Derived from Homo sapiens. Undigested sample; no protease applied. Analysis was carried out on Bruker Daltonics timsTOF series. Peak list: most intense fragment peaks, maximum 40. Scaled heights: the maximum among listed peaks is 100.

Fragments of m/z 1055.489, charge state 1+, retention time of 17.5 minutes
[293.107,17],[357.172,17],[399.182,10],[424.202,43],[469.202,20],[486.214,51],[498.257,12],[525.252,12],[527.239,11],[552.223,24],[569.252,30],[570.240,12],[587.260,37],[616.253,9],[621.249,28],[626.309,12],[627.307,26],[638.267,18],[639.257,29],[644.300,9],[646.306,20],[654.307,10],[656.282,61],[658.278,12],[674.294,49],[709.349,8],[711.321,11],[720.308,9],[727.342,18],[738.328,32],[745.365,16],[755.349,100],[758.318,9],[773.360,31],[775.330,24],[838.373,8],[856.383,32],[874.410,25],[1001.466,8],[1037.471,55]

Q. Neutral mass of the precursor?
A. 1054.482 Da, found by subtracting 1.00728 from the m/z and multiplying the difference by 1.

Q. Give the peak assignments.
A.
357.172 → b3
486.214 → b4
587.260 → b5
674.294 → b6
773.360 → b7
874.410 → b8
569.252 → b5-H2O
570.240 → b5-NH3
656.282 → b6-H2O
755.349 → b7-H2O
856.383 → b8-H2O
646.306 → a6
745.365 → a7
1037.471 → parent-H2O

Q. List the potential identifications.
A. QEVETSVTY (0.99)